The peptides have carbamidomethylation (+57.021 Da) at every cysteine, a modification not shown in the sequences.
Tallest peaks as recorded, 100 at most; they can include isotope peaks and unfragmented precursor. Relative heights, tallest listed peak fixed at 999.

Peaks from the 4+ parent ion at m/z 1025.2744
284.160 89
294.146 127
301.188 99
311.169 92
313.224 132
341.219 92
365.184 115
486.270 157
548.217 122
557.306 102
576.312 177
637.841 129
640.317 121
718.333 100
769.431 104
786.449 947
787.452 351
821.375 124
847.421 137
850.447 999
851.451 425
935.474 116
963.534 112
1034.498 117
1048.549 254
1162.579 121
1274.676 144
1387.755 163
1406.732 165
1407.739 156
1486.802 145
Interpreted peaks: [(294.146, "y2"), (365.184, "y3"), (640.317, "y5"), (850.447, "y7"), (963.534, "y8"), (341.219, "b4"), (1274.676, "b12"), (637.841, "b12++"), (1387.755, "b13"), (1486.802, "b14"), (301.188, "y3-CH4SO"), (576.312, "y5-CH4SO"), (786.449, "y7-CH4SO"), (313.224, "a4"), (284.160, "int VSP"), (486.270, "int PLFQ"), (557.306, "int PLFQA"), (787.452, "y7-CH4SO M+1"), (851.451, "y7 M+1")]
Shortlist:
* AGLVSPELHEQLLVAEQAVTGHHDPFSGSQIPLFQAM[Oxidation]K (confidence 0.60)
Measured neutral mass: 4097.068 Da

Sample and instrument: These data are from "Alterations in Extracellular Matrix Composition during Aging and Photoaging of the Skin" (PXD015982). The sample comes from Homo sapiens. Cryo-milled skin was extracted step-wise into a cellular fraction (NaCl/CHAPS), a soluble ECM fraction (chaotrope) and an insoluble ECM fraction (CNBr digest). Each fraction was digested by FASP with trypsin and analysed by nanoLC C18 120-min gradient on an LTQ Orbitrap Velos with top-20 CID. Conditions of this sample: material: skin, inner arm (sun-protected). Digestion enzyme: trypsin. Mass spectrometer: LTQ Orbitrap Velos.